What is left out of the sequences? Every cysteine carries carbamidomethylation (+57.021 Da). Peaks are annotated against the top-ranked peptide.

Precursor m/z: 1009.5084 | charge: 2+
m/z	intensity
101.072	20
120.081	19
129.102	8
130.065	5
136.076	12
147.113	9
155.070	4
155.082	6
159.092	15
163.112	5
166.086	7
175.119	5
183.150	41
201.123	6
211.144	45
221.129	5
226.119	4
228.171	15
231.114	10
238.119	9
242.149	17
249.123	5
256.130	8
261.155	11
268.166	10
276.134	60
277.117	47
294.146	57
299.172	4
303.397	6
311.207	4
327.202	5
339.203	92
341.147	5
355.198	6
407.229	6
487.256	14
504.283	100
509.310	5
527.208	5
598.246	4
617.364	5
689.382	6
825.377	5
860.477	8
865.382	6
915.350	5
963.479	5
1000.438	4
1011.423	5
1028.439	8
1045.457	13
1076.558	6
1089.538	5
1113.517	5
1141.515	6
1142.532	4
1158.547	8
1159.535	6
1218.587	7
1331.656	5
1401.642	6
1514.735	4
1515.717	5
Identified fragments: 504.283 y4, 339.203 internal PLQ, 276.134 y2-H2O, 294.146 y2, 277.117 y2-NH3, 101.072 Q immonium, 120.081 F immonium, 159.092 W immonium, 487.256 y4-NH3, 1045.457 b9, 136.076 Y immonium, 268.166 internal GLP, 1028.439 b9-NH3, 1158.547 b10, 860.477 y7, 166.086 y1, 407.229 y3, 1141.515 b10-NH3, 1401.642 b12, 617.364 y5, 915.350 b8-NH3, 341.147 internal PEN, 598.246 internal PENEQ, 1514.735 b13
Peptide candidates:
- YGPENEQNLLWGLPLQF 90%
Modified residues: none
Molecular formula: C95H136N22O27
Precursor mass error: +3.8 ppm
Share of listed intensity explained: 62%

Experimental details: Species in the dataset: Homo sapiens and Mus musculus. Metagenome-informed metaproteomics of stool and mucosa was used to profile host, dietary and microbial proteins together in mice and humans under colonization, diet changes, antibiotic perturbation and inflammation. These runs are mouse stool samples taken at different days of an antibiotic (ampicillin) perturbation. Digestion enzyme: trypsin. The experiment used HCD for fragmentation.